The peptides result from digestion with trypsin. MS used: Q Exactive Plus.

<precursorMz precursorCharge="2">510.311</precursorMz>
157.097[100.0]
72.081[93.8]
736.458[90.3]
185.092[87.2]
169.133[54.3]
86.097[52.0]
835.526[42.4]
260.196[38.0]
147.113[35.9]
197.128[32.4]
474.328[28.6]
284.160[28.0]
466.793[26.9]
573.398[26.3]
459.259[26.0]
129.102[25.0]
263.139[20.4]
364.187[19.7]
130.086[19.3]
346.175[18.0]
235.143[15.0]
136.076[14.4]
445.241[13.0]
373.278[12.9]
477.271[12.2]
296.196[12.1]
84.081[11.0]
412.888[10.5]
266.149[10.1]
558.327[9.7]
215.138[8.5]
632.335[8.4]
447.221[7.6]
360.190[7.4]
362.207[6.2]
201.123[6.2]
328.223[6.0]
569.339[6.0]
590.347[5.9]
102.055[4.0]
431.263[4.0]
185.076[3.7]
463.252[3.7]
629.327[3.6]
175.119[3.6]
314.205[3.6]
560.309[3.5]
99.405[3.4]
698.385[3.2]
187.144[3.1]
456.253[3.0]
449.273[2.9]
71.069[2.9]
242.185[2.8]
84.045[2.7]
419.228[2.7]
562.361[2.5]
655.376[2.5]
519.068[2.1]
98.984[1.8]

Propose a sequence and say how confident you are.
SPVYVTILK [0.99]

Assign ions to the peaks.
a2 = 157.097, imm V = 72.081, y6 = 736.458, b2 = 185.092, int PV-CO = 169.133, imm L/I = 86.097, y7 = 835.526, y2 = 260.196, y1 = 147.113, int PV = 197.128, y4 = 474.328, b3 = 284.160, y8++ = 466.793, y5 = 573.398, int PVYV = 459.259, y1-H2O = 129.102, int VY = 263.139, int YVT = 364.187, y1-NH3 = 130.086, int YVT-H2O = 346.175, int VY-CO = 235.143, imm Y = 136.076, y3 = 373.278, int YVTI = 477.271, int VTI-H2O = 296.196, imm K-NH3 = 84.081, b3-H2O = 266.149, int TI = 215.138, b4 = 447.221, int PVY = 360.190, int VYV = 362.207, int VT = 201.123, int TIL = 328.223, int VYVT = 463.252, b6-H2O = 629.327, int VTI = 314.205, int PVYVT = 560.309, int TI-CO = 187.144, y2-H2O = 242.185, a4 = 419.228
Apparently also in the isolation window: RIEGLESLSQLER (3+), giving y1 = 175.119, b4 = 456.253, b5 = 569.339, y5 = 632.335, b6 = 698.385